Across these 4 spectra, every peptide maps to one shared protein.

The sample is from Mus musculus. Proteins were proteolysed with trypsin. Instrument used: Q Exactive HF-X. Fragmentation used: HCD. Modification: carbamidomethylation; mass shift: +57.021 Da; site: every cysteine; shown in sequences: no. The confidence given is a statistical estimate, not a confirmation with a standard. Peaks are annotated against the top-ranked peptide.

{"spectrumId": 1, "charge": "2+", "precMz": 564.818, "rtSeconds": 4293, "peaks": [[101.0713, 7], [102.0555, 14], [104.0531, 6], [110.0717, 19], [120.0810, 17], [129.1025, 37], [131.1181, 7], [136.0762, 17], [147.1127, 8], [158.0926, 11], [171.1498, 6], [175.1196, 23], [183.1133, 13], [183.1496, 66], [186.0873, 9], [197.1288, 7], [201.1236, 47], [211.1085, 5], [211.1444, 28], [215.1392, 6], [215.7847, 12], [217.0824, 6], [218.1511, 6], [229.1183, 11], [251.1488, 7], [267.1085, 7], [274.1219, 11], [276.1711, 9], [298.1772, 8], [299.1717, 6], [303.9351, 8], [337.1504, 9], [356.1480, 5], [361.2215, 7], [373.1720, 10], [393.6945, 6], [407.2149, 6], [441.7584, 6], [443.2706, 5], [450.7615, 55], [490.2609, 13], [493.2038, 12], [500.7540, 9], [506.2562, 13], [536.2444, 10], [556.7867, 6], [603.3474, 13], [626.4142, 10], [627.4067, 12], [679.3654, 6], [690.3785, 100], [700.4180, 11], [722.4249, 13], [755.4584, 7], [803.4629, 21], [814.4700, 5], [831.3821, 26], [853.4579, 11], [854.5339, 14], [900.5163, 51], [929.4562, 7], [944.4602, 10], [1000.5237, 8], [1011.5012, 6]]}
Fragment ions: 102.0555: a1 | 158.0926: y1-NH3 | 175.1196: y1 | 183.1496: internal PI-CO | 197.1288: internal VP | 201.1236: a2 | 211.1085: b2-H2O | 211.1444: internal PI | 229.1183: b2 | 298.1772: a3 | 361.2215: y3 | 441.7584: y8-H2O++ | 450.7615: y8++ | 490.2609: y4 | 603.3474: y5 | 690.3785: y6 | 803.4629: y7 | 900.5163: y8
First choice: EVPISLEVSR - 99%

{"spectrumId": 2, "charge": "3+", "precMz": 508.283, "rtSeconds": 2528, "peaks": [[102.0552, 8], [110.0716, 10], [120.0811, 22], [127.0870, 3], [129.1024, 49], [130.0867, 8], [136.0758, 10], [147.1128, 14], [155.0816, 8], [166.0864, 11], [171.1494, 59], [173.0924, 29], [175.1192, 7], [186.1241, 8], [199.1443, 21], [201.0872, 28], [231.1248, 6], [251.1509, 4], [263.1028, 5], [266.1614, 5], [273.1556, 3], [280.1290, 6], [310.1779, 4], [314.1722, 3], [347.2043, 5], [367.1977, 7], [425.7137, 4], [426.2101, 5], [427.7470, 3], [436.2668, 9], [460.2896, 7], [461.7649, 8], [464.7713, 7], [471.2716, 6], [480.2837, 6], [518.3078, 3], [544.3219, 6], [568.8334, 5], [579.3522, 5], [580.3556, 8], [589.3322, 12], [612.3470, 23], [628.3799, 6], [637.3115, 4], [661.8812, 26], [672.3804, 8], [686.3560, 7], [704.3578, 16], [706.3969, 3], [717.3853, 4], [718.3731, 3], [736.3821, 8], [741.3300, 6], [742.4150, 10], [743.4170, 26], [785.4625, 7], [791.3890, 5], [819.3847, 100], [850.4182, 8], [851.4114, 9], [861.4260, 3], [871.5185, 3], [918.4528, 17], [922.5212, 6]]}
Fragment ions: 102.0552: imm. E | 110.0716: imm. H | 129.1024: y1-H2O | 130.0867: y1-NH3 | 147.1128: y1 | 173.0924: a2 | 201.0872: b2 | 461.7649: y8++ | 518.3078: y9++ | 544.3219: y5 | 568.8334: y10++ | 612.3470: y11++ | 661.8812: y12++ | 672.3804: y6 | 785.4625: y7 | 922.5212: y8
First choice: AEVSTIHLQSPGRK - 99%
Probably mixed in: VVDDELATR [z=2] - 175.1192: y1 | 199.1443: b2 | 314.1722: b3 | 347.2043: y3 | 460.2896: y4 | 589.3322: y5 | 704.3578: y6 | 819.3847: y7 | 918.4528: y8

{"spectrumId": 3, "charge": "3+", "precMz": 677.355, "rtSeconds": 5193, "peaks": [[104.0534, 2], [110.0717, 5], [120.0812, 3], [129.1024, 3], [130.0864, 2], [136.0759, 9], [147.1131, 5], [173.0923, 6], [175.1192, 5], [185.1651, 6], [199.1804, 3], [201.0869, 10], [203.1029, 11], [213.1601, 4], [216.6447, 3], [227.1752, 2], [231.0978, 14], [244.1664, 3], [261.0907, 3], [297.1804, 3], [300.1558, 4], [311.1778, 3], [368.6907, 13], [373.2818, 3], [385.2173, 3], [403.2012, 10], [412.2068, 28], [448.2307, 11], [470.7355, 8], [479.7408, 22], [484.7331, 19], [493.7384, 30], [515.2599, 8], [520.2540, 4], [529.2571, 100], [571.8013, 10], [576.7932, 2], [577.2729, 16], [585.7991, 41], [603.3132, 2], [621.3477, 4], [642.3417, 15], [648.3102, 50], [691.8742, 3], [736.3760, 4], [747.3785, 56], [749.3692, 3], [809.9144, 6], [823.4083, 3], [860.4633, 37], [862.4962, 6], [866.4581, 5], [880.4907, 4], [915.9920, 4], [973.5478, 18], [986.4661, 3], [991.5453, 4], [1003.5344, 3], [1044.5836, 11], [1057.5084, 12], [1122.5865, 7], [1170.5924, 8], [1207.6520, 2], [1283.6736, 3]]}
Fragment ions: 110.0717: imm. H | 136.0759: imm. Y | 173.0923: internal AE-CO | 175.1192: y1 | 185.1651: internal LV-CO | 199.1804: internal LL-CO | 201.0869: internal AE | 213.1601: internal LV | 227.1752: internal LL | 300.1558: internal VAE | 311.1778: b5++ | 368.6907: b6++ | 385.2173: b3 | 403.2012: b7-H2O++ | 412.2068: b7++ | 448.2307: y3 | 484.7331: b8-H2O++ | 493.7384: b8++ | 520.2540: b9-H2O++ | 529.2571: b9++ | 576.7932: b10-H2O++ | 577.2729: y4 | 585.7991: b10++ | 621.3477: b5 | 642.3417: b11++ | 648.3102: y5 | 691.8742: b12++ | 736.3760: b6 | 747.3785: y6 | 823.4083: b7 | 860.4633: y7 | 973.5478: y8 | 986.4661: b8 | 1044.5836: y9 | 1057.5084: b9 | 1170.5924: b10 | 1207.6520: y10 | 1283.6736: b11
First choice: LRDVHDSYALLVAESWR - 99%

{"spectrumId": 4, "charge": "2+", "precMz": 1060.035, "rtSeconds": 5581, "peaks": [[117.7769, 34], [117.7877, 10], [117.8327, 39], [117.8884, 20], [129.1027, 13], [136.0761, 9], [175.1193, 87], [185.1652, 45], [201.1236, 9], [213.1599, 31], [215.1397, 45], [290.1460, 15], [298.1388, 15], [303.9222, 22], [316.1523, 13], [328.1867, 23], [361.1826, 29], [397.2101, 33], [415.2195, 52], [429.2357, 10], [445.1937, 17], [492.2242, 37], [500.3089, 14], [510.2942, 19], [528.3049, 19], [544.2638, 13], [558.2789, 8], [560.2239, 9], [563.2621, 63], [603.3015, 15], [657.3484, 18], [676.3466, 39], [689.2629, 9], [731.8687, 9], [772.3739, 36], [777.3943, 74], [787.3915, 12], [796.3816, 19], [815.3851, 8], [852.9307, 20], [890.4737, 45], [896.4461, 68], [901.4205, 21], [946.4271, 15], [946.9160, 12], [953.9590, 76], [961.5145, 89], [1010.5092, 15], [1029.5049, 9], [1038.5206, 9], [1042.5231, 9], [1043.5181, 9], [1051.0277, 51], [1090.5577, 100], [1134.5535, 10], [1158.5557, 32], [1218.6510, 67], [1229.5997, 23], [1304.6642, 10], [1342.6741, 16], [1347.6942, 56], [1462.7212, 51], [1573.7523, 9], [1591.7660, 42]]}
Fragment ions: 175.1193: y1 | 185.1652: a2 | 201.1236: internal SL | 213.1599: b2 | 215.1397: internal LT | 290.1460: y2 | 298.1388: internal IDS-H2O | 316.1523: internal IDS | 328.1867: b3 | 361.1826: y3 | 397.2101: b4-H2O | 415.2195: b4 | 429.2357: internal IDSL | 445.1937: internal DSLE | 492.2242: y4 | 500.3089: a5 | 510.2942: b5-H2O | 528.3049: b5 | 563.2621: y5 | 657.3484: b6 | 676.3466: y6 | 731.8687: y13++ | 772.3739: b7 | 777.3943: y7 | 796.3816: y14++ | 852.9307: y15++ | 890.4737: y8 | 896.4461: y16++ | 901.4205: b8 | 953.9590: y17++ | 961.5145: y9 | 1010.5092: y18++ | 1029.5049: b9 | 1051.0277: parent-H2O++ | 1090.5577: y10 | 1158.5557: b10 | 1218.6510: y11 | 1229.5997: b11 | 1342.6741: b12 | 1347.6942: y12 | 1462.7212: y13 | 1573.7523: y14-H2O | 1591.7660: y14
First choice: VIDSLEDEKEALTLAMADR - 99%

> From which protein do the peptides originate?
Synemin (Synm, Q70IV5).